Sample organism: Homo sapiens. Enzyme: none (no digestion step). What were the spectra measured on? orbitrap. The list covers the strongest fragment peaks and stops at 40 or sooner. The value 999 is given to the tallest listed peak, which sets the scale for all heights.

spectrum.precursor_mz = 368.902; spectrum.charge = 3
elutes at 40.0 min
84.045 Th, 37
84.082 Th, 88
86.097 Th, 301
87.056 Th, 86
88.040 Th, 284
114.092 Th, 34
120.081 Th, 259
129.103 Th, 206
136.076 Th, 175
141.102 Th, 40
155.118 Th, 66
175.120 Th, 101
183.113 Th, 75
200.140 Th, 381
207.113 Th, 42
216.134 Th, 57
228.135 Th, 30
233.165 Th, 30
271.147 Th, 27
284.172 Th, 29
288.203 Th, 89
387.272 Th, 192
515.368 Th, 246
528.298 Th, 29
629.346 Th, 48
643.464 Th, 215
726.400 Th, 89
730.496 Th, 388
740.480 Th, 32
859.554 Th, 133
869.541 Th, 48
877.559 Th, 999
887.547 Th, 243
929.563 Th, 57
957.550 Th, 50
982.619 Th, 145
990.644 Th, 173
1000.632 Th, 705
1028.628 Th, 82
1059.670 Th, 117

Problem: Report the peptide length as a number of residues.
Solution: The peptide has 9 residues.

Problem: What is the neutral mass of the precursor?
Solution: 1103.684 Da, calculated as (m/z − 1.00728) × 3.

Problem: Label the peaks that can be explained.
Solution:
84.082: immonium K-17
86.097: immonium L/I
87.056: a1
120.081: immonium F
175.120: y1
200.140: a2
216.134: int(SK)
228.135: b2
288.203: y2
387.272: y3
515.368: y4
643.464: y5
730.496: y6
859.554: y7-18
877.559: y7
990.644: y8

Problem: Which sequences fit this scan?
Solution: NIFSKKVLR
How sure: 99%

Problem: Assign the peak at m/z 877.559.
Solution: The peak at m/z 877.559 is the ion y7, which here means the last 7 residues (FSKKVLR), charge 1+.

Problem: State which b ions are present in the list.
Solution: b2.

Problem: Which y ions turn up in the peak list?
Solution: y1, y2, y3, y4, y5, y6, y7 and y8.